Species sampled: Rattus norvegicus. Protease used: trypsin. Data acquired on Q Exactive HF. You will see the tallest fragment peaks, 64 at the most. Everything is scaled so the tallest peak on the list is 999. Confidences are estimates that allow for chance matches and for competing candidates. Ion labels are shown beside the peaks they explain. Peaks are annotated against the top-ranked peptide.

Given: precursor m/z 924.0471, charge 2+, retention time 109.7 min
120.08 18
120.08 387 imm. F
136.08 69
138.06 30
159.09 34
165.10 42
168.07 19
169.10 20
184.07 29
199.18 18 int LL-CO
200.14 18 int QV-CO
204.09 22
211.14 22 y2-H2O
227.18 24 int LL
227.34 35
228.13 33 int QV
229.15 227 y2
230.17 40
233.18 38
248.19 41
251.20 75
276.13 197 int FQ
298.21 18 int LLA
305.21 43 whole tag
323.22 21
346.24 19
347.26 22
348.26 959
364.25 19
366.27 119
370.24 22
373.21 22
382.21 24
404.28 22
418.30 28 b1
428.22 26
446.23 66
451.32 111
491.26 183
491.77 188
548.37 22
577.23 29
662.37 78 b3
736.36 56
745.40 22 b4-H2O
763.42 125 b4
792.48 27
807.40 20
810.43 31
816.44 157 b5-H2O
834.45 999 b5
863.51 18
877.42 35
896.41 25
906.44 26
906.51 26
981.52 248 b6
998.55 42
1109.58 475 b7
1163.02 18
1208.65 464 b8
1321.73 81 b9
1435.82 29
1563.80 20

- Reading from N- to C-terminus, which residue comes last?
  Leucine or isoleucine, written L/I.

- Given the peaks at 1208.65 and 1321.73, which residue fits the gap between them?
  The difference is 113.08, which corresponds to leucine or isoleucine (L/I), residue mass 113.08.

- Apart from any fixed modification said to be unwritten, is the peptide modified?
  Yes, the peptide is modified: a TMTpro tag on the N-terminus.

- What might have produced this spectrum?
  [TMTpro]-LEDTAFQVLLALPL
Assignment confidence: 0.99

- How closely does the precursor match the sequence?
  With a calculated m/z of 924.0461, the error comes to +1.1 ppm.

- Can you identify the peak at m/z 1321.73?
  m/z 1321.73, ion b9, the first 9 residues (LEDTAFQVL), charge 1+.

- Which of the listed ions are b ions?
  b1, b3, b4, b5, b6, b7, b8 and b9.

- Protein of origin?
  Leucine-rich PPR motif-containing protein, mitochondrial (Lrpprc, Q5SGE0), residues 349 to 362.